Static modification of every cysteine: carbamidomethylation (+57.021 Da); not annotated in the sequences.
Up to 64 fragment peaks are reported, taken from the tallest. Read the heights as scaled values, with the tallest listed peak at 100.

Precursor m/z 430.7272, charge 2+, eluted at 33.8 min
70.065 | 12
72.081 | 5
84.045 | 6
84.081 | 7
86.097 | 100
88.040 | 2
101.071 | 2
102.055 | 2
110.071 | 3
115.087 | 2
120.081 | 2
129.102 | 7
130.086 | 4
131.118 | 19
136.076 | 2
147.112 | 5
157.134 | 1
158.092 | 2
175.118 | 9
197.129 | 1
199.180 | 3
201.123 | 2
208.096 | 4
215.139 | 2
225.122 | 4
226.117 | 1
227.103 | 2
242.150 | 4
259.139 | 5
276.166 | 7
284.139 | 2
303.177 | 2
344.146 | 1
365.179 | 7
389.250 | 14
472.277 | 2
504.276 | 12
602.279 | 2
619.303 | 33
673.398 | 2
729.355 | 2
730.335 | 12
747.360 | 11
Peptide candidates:
#1 LQDDLTR (prob. 99%)
PTMs: none; Chemical formula: C35H61N11O14; Theoretical neutral mass: 859.4399 Da; Share of listed intensity explained: 72%; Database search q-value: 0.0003; From protein: Enoyl-CoA hydratase domain-containing protein 3, mitochondrial (MEDL_43579, A0A8S3TPF0); Protein positions: 65-71; Taxon: Mytilus edulis; Observed mass: 859.440 Da; Order not fixed by the main ion series: none
Fragment annotation: imm(L/I) = 86.097 | y5 = 619.303 | y3 = 389.250 | y4 = 504.276 | y6-NH3 = 730.335 | y6 = 747.360 | y1 = 175.118 | y2 = 276.166 | y6-H2O++ = 365.179 | imm(Q-NH3) = 84.045 | y2-NH3 = 259.139 | b2-NH3 = 225.122 | b2 = 242.150 | y6-H2O = 729.355 | imm(Q) = 101.071 | int LT = 215.139 | y1-NH3 = 158.092 | imm(D) = 88.040 | y5-NH3 = 602.279 | int DDL = 344.146 | int LT-H2O = 197.129

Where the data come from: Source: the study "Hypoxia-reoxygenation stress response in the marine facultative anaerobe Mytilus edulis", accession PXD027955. Sampled organism(s): Mytilus edulis. Conditions of this sample: material: digestive gland mitochondria; extract: phosphoprotein enrichment; treatment: hypoxia-reoxygenation (10 min anoxia, 15 min reoxygenation). Digestion enzyme: trypsin. MS/MS acquired on Q Exactive.